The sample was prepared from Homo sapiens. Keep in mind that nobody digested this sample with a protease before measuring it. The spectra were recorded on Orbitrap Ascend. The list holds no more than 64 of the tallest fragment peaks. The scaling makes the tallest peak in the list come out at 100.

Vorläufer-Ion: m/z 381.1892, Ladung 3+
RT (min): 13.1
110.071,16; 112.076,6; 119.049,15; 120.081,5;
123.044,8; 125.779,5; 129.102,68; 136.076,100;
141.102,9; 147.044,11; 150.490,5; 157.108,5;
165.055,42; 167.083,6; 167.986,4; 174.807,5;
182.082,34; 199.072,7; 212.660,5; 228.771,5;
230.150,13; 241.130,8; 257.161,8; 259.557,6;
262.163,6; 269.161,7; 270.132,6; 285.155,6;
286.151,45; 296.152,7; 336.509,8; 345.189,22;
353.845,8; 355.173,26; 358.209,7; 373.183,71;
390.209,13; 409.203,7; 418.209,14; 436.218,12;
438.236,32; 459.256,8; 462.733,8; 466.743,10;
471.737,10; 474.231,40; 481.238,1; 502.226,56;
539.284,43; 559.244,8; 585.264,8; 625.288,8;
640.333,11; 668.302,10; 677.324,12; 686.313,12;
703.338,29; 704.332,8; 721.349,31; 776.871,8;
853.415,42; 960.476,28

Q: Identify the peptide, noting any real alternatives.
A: RESETTKGAY
Match confidence: 99%

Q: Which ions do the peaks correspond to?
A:
| m/z | ion |
|---|---|
| 136.076 | Y immonium |
| 182.082 | y1 |
| 230.150 | internal TK |
| 257.161 | internal KGA |
| 286.151 | b2 |
| 345.189 | a3 |
| 355.173 | b3-18 |
| 358.209 | internal TKGA |
| 373.183 | b3 |
| 436.218 | b8-18^2 |
| 438.236 | y4 |
| 471.737 | b9-18^2 |
| 474.231 | a4 |
| 502.226 | b4 |
| 539.284 | y5 |
| 585.264 | b5-18 |
| 640.333 | y6 |
| 686.313 | b6-18 |
| 960.476 | b9 |